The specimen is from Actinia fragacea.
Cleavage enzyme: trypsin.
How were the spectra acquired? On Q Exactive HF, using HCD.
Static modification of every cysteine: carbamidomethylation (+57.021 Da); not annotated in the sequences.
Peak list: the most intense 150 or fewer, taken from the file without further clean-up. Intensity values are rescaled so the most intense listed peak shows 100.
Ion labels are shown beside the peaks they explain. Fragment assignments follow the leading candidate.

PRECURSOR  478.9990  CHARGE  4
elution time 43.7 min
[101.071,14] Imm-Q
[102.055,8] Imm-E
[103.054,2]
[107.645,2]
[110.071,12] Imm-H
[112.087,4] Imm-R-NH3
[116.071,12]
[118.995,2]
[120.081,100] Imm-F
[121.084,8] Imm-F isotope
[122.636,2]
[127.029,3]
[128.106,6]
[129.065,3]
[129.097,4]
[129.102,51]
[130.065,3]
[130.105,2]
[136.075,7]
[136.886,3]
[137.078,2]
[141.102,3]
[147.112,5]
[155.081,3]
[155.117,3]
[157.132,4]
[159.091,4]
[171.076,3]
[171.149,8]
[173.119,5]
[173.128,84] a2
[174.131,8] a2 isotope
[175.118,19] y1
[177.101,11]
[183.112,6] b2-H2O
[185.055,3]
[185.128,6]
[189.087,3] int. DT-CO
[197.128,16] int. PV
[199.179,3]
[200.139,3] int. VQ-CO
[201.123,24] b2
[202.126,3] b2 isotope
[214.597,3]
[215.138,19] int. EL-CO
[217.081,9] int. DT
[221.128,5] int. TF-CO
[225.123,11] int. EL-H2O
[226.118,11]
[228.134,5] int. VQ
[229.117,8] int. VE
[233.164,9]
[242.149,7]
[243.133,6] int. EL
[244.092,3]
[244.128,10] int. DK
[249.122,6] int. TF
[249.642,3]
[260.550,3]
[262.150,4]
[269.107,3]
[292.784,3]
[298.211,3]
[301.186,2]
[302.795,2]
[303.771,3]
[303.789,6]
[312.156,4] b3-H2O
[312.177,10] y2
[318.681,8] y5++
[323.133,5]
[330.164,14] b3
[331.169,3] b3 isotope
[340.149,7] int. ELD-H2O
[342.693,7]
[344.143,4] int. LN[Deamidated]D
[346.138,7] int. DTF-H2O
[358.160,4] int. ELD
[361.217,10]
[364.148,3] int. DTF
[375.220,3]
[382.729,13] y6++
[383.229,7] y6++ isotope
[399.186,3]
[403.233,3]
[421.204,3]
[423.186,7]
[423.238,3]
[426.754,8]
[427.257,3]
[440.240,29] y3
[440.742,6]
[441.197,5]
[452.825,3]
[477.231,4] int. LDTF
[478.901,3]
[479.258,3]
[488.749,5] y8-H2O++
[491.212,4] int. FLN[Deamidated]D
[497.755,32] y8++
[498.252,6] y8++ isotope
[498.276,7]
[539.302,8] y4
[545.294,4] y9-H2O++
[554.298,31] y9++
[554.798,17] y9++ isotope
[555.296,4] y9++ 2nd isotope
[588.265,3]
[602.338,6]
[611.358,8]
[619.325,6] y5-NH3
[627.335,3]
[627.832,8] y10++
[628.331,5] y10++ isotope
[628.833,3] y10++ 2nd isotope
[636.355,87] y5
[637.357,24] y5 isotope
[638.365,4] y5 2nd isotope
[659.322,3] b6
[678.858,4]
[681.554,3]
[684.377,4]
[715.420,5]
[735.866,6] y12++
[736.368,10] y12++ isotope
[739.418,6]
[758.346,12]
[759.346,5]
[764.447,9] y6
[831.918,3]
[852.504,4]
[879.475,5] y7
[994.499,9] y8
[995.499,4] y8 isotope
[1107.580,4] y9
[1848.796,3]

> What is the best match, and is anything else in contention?
TVELDTFLN[Deamidated]DKPVQHR
Chance of being right: 0.99

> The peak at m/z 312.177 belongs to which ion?
mz=312.177; ion=y2; description=the last 2 residues (HR), charge 1+